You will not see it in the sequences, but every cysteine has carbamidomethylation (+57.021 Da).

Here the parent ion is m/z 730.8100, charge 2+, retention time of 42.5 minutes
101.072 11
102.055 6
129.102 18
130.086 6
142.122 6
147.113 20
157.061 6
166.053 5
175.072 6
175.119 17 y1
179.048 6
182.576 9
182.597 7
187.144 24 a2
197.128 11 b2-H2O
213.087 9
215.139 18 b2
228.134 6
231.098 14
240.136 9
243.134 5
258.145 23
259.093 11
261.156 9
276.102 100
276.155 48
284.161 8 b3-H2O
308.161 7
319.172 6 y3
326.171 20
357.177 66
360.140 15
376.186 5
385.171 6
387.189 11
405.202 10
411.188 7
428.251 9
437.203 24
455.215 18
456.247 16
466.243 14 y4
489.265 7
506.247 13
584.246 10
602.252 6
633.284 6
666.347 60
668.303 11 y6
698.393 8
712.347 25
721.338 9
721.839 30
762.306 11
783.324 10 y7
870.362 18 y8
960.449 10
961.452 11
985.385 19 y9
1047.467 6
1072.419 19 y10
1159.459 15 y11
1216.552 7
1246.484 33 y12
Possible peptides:
* LTSSSDSDSDFGSR [99%]
Modified residues: none
Monoisotopic mass: 1459.6063 Da
Precursor mass error: -0.6 ppm
Source protein: DNA topoisomerase 2-alpha (TOP2A, O42130)
Protein positions: 1485-1498
Protein's organism: Gallus gallus
Order not shown by the fragments: L1-T2, S9-D10, G12-S13

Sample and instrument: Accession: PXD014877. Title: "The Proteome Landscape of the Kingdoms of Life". The sample: organism: Gallus gallus; fraction: high-pH fraction 7. Digestion protease: trypsin. Instrument used: Q Exactive. Fragmentation used: HCD.